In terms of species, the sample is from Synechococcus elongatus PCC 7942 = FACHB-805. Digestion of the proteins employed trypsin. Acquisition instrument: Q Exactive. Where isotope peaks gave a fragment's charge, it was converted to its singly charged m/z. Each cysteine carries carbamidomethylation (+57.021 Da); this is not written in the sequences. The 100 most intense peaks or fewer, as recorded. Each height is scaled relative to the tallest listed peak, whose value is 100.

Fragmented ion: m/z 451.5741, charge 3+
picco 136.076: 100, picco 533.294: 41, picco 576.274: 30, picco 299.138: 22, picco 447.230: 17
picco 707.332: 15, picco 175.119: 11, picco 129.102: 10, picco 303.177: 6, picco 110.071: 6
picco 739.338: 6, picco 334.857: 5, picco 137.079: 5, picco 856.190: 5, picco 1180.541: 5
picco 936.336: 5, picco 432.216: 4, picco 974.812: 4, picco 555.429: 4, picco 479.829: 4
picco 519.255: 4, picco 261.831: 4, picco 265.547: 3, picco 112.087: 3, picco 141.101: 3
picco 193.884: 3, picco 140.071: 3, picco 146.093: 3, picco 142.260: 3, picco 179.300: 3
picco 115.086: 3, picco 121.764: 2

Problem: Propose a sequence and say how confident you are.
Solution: AARPHLSTSEQR
Confidence in the match: 99%
Runners-up: none

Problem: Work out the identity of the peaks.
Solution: 175.12 (y1) | 303.18 (y2) | 432.22 (y3) | 519.26 (y4) | 707.33 (y6) | 533.29 (b5) | 115.09 (a2) | 110.07 (immonium H) | 112.09 (immonium R-NH3)

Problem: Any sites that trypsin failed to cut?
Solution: None.

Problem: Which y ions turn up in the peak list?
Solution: y1, y2, y3, y4 and y6.